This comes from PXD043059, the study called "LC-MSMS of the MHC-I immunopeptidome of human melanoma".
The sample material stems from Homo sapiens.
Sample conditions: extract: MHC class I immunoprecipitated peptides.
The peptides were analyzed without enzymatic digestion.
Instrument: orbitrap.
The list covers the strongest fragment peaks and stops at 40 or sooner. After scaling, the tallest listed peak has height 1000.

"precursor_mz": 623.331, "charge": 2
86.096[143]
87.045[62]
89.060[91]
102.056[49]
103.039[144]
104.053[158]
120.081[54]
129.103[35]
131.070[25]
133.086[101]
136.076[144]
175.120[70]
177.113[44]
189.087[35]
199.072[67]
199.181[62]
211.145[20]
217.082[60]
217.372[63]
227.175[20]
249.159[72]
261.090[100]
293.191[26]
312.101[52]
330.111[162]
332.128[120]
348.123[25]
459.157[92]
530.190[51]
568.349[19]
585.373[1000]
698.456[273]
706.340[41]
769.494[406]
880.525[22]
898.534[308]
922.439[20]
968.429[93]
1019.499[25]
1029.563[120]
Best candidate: ESMEALPILSR (confident)
Elemental formula: C53H92N14O18S
Cleavages seen: 6 of 10
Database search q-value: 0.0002
Protein: Calmodulin-regulated spectrin-associated protein 1 (CAMSAP1, Q5T5Y3)
Species: Homo sapiens
Annotated peaks:
- L/I immonium, 86.10
- a1, 102.06
- M immonium, 104.05
- y1, 175.12
- a2, 189.09
- b2-H2O, 199.07
- int IL-CO, 199.18
- int LP, 211.15
- b2, 217.08
- int IL, 227.18
- int ME, 261.09
- y5^2+, 293.19
- b3-H2O, 330.11
- int MEA, 332.13
- b3, 348.12
- b4-H2O, 459.16
- b5-H2O, 530.19
- y5-NH3, 568.35
- y5, 585.37
- y6, 698.46
- y7, 769.49
- y8-H2O, 880.53
- y8, 898.53